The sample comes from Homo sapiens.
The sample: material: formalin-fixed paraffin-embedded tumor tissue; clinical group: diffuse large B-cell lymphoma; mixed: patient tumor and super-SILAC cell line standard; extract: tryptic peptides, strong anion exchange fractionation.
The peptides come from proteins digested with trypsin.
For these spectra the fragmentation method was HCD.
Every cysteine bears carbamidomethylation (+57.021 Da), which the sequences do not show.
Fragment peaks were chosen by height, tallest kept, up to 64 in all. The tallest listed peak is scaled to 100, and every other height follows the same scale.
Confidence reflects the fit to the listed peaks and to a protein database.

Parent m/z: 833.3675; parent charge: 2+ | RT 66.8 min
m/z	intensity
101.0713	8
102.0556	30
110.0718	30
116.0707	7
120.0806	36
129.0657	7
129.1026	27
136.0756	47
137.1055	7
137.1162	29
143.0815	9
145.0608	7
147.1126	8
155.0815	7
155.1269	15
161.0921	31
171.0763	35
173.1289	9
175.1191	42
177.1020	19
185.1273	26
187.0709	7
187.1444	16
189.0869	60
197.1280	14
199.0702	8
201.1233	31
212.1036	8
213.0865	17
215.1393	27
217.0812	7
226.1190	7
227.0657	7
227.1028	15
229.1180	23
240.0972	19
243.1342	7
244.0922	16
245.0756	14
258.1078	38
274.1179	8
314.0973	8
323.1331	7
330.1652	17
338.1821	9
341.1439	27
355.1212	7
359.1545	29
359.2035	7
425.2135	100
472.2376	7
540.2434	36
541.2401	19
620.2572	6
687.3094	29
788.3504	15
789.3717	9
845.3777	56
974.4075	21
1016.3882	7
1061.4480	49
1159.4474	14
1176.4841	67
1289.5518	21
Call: TSSTLDSEGTFN(+0.98)SYR (99%)
Calculated mass: 1664.7166 Da; Error: +2.3 ppm; Share of listed intensity explained: 68%; Source protein: TBC1 domain family member 5 (TBC1D5, Q92609); Position in protein: 42-56; Protein's organism: Homo sapiens; Precursor neutral mass: 1664.720 Da; Residues the ladder does not order: T1-S2, S3-T4
Peaks accounted for:
101.0713	8	?
102.0556	30	E immonium
110.0718	30	?
116.0707	7	?
120.0806	36	F immonium
129.0657	7	?
129.1026	27	?
136.0756	47	Y immonium
137.1055	7	?
137.1162	29	?
143.0815	9	?
145.0608	7	?
147.1126	8	?
155.0815	7	?
155.1269	15	?
161.0921	31	a_2
171.0763	35	b_2-18
173.1289	9	?
175.1191	42	y_1
177.1020	19	?
185.1273	26	?
187.0709	7	int EG
187.1444	16	int TL-28
189.0869	60	b_2
197.1280	14	int TL-18
199.0702	8	int SE-18
201.1233	31	int LD-28
212.1036	8	?
213.0865	17	?
215.1393	27	int TL
217.0812	7	int SE
226.1190	7	?
227.0657	7	?
227.1028	15	?
229.1180	23	int LD
240.0972	19	?
243.1342	7	?
244.0922	16	?
245.0756	14	?
258.1078	38	b_3-18
274.1179	8	?
314.0973	8	?
323.1331	7	?
330.1652	17	int TLD
338.1821	9	y_2
341.1439	27	?
355.1212	7	?
359.1545	29	b_4-18
359.2035	7	?
425.2135	100	y_3
472.2376	7	b_5-18
540.2434	36	y_4
541.2401	19	?
620.2572	6	?
687.3094	29	y_5
788.3504	15	y_6
789.3717	9	?
845.3777	56	y_7
974.4075	21	y_8
1016.3882	7	?
1061.4480	49	y_9
1159.4474	14	y_10-17
1176.4841	67	y_10
1289.5518	21	y_11